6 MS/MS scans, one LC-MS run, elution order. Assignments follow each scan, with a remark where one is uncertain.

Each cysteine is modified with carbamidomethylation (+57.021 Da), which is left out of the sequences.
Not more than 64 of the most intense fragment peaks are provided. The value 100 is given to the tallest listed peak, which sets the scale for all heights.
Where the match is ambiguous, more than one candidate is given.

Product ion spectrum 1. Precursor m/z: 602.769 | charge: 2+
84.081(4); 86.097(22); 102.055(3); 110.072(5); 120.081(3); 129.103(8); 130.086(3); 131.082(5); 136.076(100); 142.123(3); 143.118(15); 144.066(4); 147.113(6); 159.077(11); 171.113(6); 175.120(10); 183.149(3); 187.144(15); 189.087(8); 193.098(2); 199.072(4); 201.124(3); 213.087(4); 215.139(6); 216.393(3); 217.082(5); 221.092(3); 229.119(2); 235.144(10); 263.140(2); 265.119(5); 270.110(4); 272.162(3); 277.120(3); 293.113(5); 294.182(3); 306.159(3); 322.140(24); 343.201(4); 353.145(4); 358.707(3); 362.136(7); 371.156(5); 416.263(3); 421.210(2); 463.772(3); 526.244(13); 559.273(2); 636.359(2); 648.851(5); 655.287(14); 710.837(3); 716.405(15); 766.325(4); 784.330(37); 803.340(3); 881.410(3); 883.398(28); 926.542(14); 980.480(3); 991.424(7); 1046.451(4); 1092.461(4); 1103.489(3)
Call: TGYVEEGYMR
Estimated probability: 0.99
Precursor neutral mass: 1203.523 Da
Fragment annotation:
84.081(4) (n/a); 86.097(22) (n/a); 102.055(3) (Imm-E); 110.072(5) (n/a); 120.081(3) (n/a); 129.103(8) (n/a); 130.086(3) (n/a); 131.082(5) (a2); 136.076(100) (Imm-Y); 142.123(3) (n/a); 143.118(15) (n/a); 144.066(4) (n/a); 147.113(6) (n/a); 159.077(11) (b2); 171.113(6) (n/a); 175.120(10) (y1); 183.149(3) (n/a); 187.144(15) (n/a); 189.087(8) (n/a); 193.098(2) (int(GY-CO)); 199.072(4) (n/a); 201.124(3) (int(VE-CO)); 213.087(4) (n/a); 215.139(6) (n/a); 216.393(3) (n/a); 217.082(5) (n/a); 221.092(3) (int(GY)); 229.119(2) (int(VE)); 235.144(10) (int(YV-CO)); 263.140(2) (int(YV)); 265.119(5) (n/a); 270.110(4) (n/a); 272.162(3) (n/a); 277.120(3) (n/a); 293.113(5) (n/a); 294.182(3) (n/a); 306.159(3) (y2); 322.140(24) (b3); 343.201(4) (n/a); 353.145(4) (n/a); 358.707(3) (n/a); 362.136(7) (n/a); 371.156(5) (n/a); 416.263(3) (n/a); 421.210(2) (b4); 463.772(3) (n/a); 526.244(13) (y4); 559.273(2) (n/a); 636.359(2) (n/a); 648.851(5) (n/a); 655.287(14) (y5); 710.837(3) (n/a); 716.405(15) (n/a); 766.325(4) (y6-H2O); 784.330(37) (y6); 803.340(3) (n/a); 881.410(3) (n/a); 883.398(28) (y7); 926.542(14) (n/a); 980.480(3) (n/a); 991.424(7) (n/a); 1046.451(4) (y8); 1092.461(4) (n/a); 1103.489(3) (y9)

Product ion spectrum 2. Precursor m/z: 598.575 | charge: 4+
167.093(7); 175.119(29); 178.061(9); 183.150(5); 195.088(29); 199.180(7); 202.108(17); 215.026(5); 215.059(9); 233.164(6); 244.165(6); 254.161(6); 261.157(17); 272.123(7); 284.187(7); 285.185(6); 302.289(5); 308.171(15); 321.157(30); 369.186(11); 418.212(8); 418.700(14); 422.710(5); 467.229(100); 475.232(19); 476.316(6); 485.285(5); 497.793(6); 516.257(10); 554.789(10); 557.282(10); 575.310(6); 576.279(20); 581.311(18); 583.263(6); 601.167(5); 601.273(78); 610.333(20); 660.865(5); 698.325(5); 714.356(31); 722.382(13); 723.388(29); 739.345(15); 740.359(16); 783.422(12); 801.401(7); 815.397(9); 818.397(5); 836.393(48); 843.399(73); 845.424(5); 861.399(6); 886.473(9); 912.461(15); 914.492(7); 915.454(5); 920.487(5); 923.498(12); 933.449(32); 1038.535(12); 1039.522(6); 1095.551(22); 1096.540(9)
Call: GHLLTVTRDDLVGQYIGHTAPK
Estimated probability: 0.90
Precursor neutral mass: 2390.271 Da
Fragment annotation:
167.093(7) (a2); 175.119(29) (n/a); 178.061(9) (n/a); 183.150(5) (n/a); 195.088(29) (b2); 199.180(7) (n/a); 202.108(17) (n/a); 215.026(5) (n/a); 215.059(9) (n/a); 233.164(6) (n/a); 244.165(6) (y2); 254.161(6) (n/a); 261.157(17) (n/a); 272.123(7) (n/a); 284.187(7) (n/a); 285.185(6) (n/a); 302.289(5) (n/a); 308.171(15) (b3); 321.157(30) (n/a); 369.186(11) (n/a); 418.212(8) (n/a); 418.700(14) (n/a); 422.710(5) (n/a); 467.229(100) (n/a); 475.232(19) (n/a); 476.316(6) (n/a); 485.285(5) (n/a); 497.793(6) (n/a); 516.257(10) (n/a); 554.789(10) (b10²⁺); 557.282(10) (n/a); 575.310(6) (n/a); 576.279(20) (n/a); 581.311(18) (n/a); 583.263(6) (n/a); 601.167(5) (n/a); 601.273(78) (n/a); 610.333(20) (y6); 660.865(5) (b12²⁺); 698.325(5) (n/a); 714.356(31) (n/a); 722.382(13) (n/a); 723.388(29) (n/a); 739.345(15) (n/a); 740.359(16) (n/a); 783.422(12) (n/a); 801.401(7) (n/a); 815.397(9) (n/a); 818.397(5) (n/a); 836.393(48) (n/a); 843.399(73) (n/a); 845.424(5) (n/a); 861.399(6) (n/a); 886.473(9) (y8); 912.461(15) (n/a); 914.492(7) (n/a); 915.454(5) (n/a); 920.487(5) (n/a); 923.498(12) (n/a); 933.449(32) (n/a); 1038.535(12) (n/a); 1039.522(6) (n/a); 1095.551(22) (n/a); 1096.540(9) (n/a)

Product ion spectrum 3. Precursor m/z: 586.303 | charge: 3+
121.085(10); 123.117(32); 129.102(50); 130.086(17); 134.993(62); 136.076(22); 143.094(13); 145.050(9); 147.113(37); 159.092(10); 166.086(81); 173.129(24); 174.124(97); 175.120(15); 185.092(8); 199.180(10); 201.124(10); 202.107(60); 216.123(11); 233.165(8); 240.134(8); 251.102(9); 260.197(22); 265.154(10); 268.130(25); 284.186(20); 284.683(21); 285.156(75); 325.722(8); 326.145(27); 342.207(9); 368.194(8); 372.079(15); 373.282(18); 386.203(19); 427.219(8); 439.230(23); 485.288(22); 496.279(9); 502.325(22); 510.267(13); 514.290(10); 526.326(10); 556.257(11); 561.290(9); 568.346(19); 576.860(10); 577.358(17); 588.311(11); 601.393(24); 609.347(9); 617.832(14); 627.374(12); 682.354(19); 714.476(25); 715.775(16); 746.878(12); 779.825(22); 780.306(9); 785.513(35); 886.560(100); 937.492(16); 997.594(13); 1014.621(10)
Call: TSHIAKPAMPSLEEVF
Estimated probability: 0.99
Precursor neutral mass: 1755.887 Da
Fragment annotation:
121.085(10) (n/a); 123.117(32) (n/a); 129.102(50) (n/a); 130.086(17) (n/a); 134.993(62) (n/a); 136.076(22) (n/a); 143.094(13) (n/a); 145.050(9) (n/a); 147.113(37) (n/a); 159.092(10) (n/a); 166.086(81) (y1); 173.129(24) (n/a); 174.124(97) (n/a); 175.120(15) (n/a); 185.092(8) (n/a); 199.180(10) (n/a); 201.124(10) (n/a); 202.107(60) (n/a); 216.123(11) (n/a); 233.165(8) (n/a); 240.134(8) (n/a); 251.102(9) (n/a); 260.197(22) (n/a); 265.154(10) (y2); 268.130(25) (n/a); 284.186(20) (n/a); 284.683(21) (n/a); 285.156(75) (n/a); 325.722(8) (n/a); 326.145(27) (b3); 342.207(9) (n/a); 368.194(8) (n/a); 372.079(15) (n/a); 373.282(18) (n/a); 386.203(19) (n/a); 427.219(8) (n/a); 439.230(23) (b4); 485.288(22) (n/a); 496.279(9) (n/a); 502.325(22) (n/a); 510.267(13) (b5); 514.290(10) (n/a); 526.326(10) (n/a); 556.257(11) (n/a); 561.290(9) (b11²⁺); 568.346(19) (n/a); 576.860(10) (n/a); 577.358(17) (n/a); 588.311(11) (n/a); 601.393(24) (n/a); 609.347(9) (n/a); 617.832(14) (b12²⁺); 627.374(12) (n/a); 682.354(19) (b13²⁺); 714.476(25) (n/a); 715.775(16) (n/a); 746.878(12) (b14²⁺); 779.825(22) (n/a); 780.306(9) (n/a); 785.513(35) (n/a); 886.560(100) (n/a); 937.492(16) (b9); 997.594(13) (n/a); 1014.621(10) (n/a)

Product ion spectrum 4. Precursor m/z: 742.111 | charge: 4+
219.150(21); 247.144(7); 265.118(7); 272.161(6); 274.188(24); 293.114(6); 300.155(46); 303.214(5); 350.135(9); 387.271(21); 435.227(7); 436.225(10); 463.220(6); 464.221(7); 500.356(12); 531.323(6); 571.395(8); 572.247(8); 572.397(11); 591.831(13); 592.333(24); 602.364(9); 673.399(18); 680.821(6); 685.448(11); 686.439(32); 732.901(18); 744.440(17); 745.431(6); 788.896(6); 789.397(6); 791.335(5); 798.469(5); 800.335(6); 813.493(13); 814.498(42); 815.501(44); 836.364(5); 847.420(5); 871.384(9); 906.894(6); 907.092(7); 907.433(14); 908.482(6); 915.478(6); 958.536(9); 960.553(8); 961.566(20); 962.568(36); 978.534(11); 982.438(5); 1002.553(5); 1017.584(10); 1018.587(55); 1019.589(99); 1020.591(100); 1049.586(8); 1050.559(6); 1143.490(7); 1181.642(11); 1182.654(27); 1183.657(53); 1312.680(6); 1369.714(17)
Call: VFPNMDVM[Oxidation]RPADPEETAAAYAAALDRK
Estimated probability: 0.55
Competing matches: VFPNM[Oxidation]DVMRPADPEETAAAYAAALDRK (prob. 0.35)
The fragments leave the site open.
Precursor neutral mass: 2964.415 Da
Fragment annotation (top candidate):
219.150(21) (a2); 247.144(7) (b2); 265.118(7) (n/a); 272.161(6) (n/a); 274.188(24) (n/a); 293.114(6) (n/a); 300.155(46) (n/a); 303.214(5) (y2); 350.135(9) (n/a); 387.271(21) (n/a); 435.227(7) (n/a); 436.225(10) (n/a); 463.220(6) (n/a); 464.221(7) (n/a); 500.356(12) (n/a); 531.323(6) (y4); 571.395(8) (n/a); 572.247(8) (b5-NH3); 572.397(11) (n/a); 591.831(13) (n/a); 592.333(24) (n/a); 602.364(9) (y5); 673.399(18) (y6); 680.821(6) (n/a); 685.448(11) (n/a); 686.439(32) (n/a); 732.901(18) (n/a); 744.440(17) (y7); 745.431(6) (n/a); 788.896(6) (y15²⁺); 789.397(6) (y15²⁺ iso1); 791.335(5) (n/a); 798.469(5) (n/a); 800.335(6) (n/a); 813.493(13) (n/a); 814.498(42) (n/a); 815.501(44) (n/a); 836.364(5) (n/a); 847.420(5) (n/a); 871.384(9) (n/a); 906.894(6) (n/a); 907.092(7) (y25³⁺); 907.433(14) (y25³⁺ iso1); 908.482(6) (n/a); 915.478(6) (n/a); 958.536(9) (n/a); 960.553(8) (n/a); 961.566(20) (n/a); 962.568(36) (n/a); 978.534(11) (y9); 982.438(5) (n/a); 1002.553(5) (n/a); 1017.584(10) (n/a); 1018.587(55) (n/a); 1019.589(99) (n/a); 1020.591(100) (n/a); 1049.586(8) (y10); 1050.559(6) (n/a); 1143.490(7) (n/a); 1181.642(11) (n/a); 1182.654(27) (n/a); 1183.657(53) (n/a); 1312.680(6) (n/a); 1369.714(17) (n/a)

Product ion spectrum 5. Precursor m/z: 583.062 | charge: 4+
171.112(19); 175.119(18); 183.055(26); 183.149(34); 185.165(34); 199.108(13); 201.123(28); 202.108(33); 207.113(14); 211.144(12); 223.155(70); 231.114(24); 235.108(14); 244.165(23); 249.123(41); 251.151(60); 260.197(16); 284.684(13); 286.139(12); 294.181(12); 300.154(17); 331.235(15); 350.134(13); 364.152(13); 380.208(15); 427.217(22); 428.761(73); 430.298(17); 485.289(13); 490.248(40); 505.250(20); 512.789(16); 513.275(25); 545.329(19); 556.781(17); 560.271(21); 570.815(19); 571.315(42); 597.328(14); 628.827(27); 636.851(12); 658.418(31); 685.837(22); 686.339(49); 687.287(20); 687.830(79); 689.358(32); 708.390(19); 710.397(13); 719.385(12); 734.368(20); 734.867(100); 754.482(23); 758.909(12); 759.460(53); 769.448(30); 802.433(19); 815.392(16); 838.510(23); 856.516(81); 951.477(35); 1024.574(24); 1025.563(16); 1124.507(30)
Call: HIFCEKPISFDVPTIDVALK
Estimated probability: 0.99
Precursor neutral mass: 2328.219 Da
Fragment annotation:
171.112(19) (n/a); 175.119(18) (n/a); 183.055(26) (n/a); 183.149(34) (n/a); 185.165(34) (n/a); 199.108(13) (n/a); 201.123(28) (n/a); 202.108(33) (n/a); 207.113(14) (n/a); 211.144(12) (n/a); 223.155(70) (a2); 231.114(24) (n/a); 235.108(14) (n/a); 244.165(23) (n/a); 249.123(41) (n/a); 251.151(60) (b2); 260.197(16) (y2); 284.684(13) (n/a); 286.139(12) (int(DVA)); 294.181(12) (n/a); 300.154(17) (n/a); 331.235(15) (y3); 350.134(13) (int(SFD)); 364.152(13) (n/a); 380.208(15) (b3-H2O); 427.217(22) (int(PTID)); 428.761(73) (y8²⁺); 430.298(17) (y4); 485.289(13) (n/a); 490.248(40) (n/a); 505.250(20) (n/a); 512.789(16) (n/a); 513.275(25) (n/a); 545.329(19) (y5); 556.781(17) (b9²⁺); 560.271(21) (int(PISFD)); 570.815(19) (n/a); 571.315(42) (n/a); 597.328(14) (int(PTIDVA)); 628.827(27) (n/a); 636.851(12) (n/a); 658.418(31) (y6); 685.837(22) (n/a); 686.339(49) (n/a); 687.287(20) (b5); 687.830(79) (b11²⁺); 689.358(32) (n/a); 708.390(19) (n/a); 710.397(13) (n/a); 719.385(12) (n/a); 734.368(20) (n/a); 734.867(100) (n/a); 754.482(23) (n/a); 758.909(12) (n/a); 759.460(53) (y7); 769.448(30) (n/a); 802.433(19) (n/a); 815.392(16) (b6); 838.510(23) (y8-H2O); 856.516(81) (y8); 951.477(35) (n/a); 1024.574(24) (n/a); 1025.563(16) (n/a); 1124.507(30) (n/a)

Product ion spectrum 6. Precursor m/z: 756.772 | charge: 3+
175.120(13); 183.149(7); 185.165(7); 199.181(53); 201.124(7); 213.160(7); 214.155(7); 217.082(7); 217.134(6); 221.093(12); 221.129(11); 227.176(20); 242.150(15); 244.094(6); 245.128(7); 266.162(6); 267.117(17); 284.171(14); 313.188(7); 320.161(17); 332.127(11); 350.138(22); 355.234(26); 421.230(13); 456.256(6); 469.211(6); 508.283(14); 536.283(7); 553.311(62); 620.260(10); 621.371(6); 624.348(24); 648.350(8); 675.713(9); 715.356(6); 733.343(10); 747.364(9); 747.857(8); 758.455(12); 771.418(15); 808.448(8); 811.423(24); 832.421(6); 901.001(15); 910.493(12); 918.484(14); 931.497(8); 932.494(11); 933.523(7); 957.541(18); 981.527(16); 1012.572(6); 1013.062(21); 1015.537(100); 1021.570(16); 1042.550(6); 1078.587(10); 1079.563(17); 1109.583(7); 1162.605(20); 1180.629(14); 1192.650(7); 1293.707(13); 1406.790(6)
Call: IIQLSVAHLLAQAVYNIHHK
Estimated probability: 0.99
Precursor neutral mass: 2267.294 Da
Fragment annotation:
175.120(13) (n/a); 183.149(7) (n/a); 185.165(7) (n/a); 199.181(53) (a2); 201.124(7) (n/a); 213.160(7) (n/a); 214.155(7) (n/a); 217.082(7) (n/a); 217.134(6) (n/a); 221.093(12) (n/a); 221.129(11) (n/a); 227.176(20) (b2); 242.150(15) (n/a); 244.094(6) (n/a); 245.128(7) (n/a); 266.162(6) (y2-H2O); 267.117(17) (n/a); 284.171(14) (y2); 313.188(7) (int(LAQ)); 320.161(17) (n/a); 332.127(11) (n/a); 350.138(22) (n/a); 355.234(26) (b3); 421.230(13) (y3); 456.256(6) (n/a); 469.211(6) (n/a); 508.283(14) (n/a); 536.283(7) (n/a); 553.311(62) (n/a); 620.260(10) (n/a); 621.371(6) (n/a); 624.348(24) (n/a); 648.350(8) (n/a); 675.713(9) (n/a); 715.356(6) (n/a); 733.343(10) (n/a); 747.364(9) (n/a); 747.857(8) (n/a); 758.455(12) (n/a); 771.418(15) (n/a); 808.448(8) (n/a); 811.423(24) (y6); 832.421(6) (n/a); 901.001(15) (y16²⁺); 910.493(12) (y7); 918.484(14) (n/a); 931.497(8) (n/a); 932.494(11) (n/a); 933.523(7) (n/a); 957.541(18) (y17²⁺); 981.527(16) (y8); 1012.572(6) (y18-H2O²⁺); 1013.062(21) (y18-NH3²⁺); 1015.537(100) (n/a); 1021.570(16) (y18²⁺); 1042.550(6) (n/a); 1078.587(10) (n/a); 1079.563(17) (n/a); 1109.583(7) (y9); 1162.605(20) (n/a); 1180.629(14) (y10); 1192.650(7) (n/a); 1293.707(13) (y11); 1406.790(6) (y12)
Probable co-eluting peptide: TTM[Oxidation]FPFFAPPSPR/2 at m/z 756.37, with 175.120 [y1] | 350.138 [b3] | 456.256 [y4] | 553.311 [y5] | 624.348 [y6] | 771.418 [y7] | 918.484 [y8] | 1015.537 [y9] | 1162.605 [y10]

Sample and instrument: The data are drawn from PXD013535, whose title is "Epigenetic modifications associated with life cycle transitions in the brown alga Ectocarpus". The origin of the sample is Ectocarpus siliculosus. Experimental condition: strain: Ec32; material: histones from isolated nuclei; extract: acid-extracted histones, SDS-PAGE gel band, protease digest. Digestion enzyme: trypsin. Acquisition details: instrument Q Exactive HF-X, fragmentation HCD.